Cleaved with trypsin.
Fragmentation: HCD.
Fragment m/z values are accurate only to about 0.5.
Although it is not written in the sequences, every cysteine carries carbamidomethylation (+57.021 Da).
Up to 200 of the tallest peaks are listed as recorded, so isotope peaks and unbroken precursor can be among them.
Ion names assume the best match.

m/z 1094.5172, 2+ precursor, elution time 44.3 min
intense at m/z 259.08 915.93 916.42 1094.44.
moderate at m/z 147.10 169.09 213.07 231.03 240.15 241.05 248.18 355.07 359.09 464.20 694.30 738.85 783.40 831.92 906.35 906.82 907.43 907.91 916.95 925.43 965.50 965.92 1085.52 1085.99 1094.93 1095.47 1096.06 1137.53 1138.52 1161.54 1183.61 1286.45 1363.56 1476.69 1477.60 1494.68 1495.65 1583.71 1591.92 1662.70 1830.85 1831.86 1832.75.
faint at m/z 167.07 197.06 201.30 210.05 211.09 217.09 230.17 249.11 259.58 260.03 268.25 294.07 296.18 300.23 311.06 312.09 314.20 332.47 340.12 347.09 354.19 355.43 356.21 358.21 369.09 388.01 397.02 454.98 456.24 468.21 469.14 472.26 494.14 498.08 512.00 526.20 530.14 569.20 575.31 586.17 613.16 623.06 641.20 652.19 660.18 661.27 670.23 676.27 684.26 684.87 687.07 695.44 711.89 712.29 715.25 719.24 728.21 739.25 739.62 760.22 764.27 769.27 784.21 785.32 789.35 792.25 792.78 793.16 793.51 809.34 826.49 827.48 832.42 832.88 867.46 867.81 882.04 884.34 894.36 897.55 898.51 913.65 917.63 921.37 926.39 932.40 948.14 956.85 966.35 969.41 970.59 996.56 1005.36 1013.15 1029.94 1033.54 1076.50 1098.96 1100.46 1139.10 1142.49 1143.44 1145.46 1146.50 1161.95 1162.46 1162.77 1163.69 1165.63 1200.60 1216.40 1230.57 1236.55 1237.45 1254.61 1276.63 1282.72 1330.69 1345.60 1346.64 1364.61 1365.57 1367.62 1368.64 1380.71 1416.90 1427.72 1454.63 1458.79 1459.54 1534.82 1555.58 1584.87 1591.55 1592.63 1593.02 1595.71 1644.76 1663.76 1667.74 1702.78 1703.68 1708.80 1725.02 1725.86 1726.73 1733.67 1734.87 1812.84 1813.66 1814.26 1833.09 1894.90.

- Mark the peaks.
  147.10 y1; 230.17 y2-H2O; 231.03 a2; 241.05 b2-H2O; 248.18 y2; 259.08 b2; 340.12 b3-H2O; 358.21 b3; 359.09 y3-H2O; 464.20 y4; 526.20 b5; 676.27 y6-H2O; 684.26 a7; 694.30 y6 or b7-H2O; 712.29 b7; 738.85 y13(2+) or b14-H2O(2+); 809.34 y7; 831.92 y15(2+); 894.36 b9-H2O; 906.35 y8; 916.42 y17(2+); 965.92 y18(2+); 1005.36 y9; 1085.52 precursor-H2O(2+); 1161.54 y10; 1183.61 b11; 1276.63 y11; 1282.72 b12; 1345.60 y12-H2O; 1363.56 y12; 1364.61 y12+i; 1476.69 y13; 1477.60 y13+i; 1494.68 b14; 1495.65 b14+i; 1595.71 b15; 1644.76 y15-H2O; 1662.70 y15; 1663.76 y15+i; 1812.84 y17-H2O; 1813.66 y17-H2O+i; 1830.85 y17; 1831.86 y17+i

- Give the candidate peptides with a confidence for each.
  1. EEVPAADLSDRVPDTESETK, probability 0.99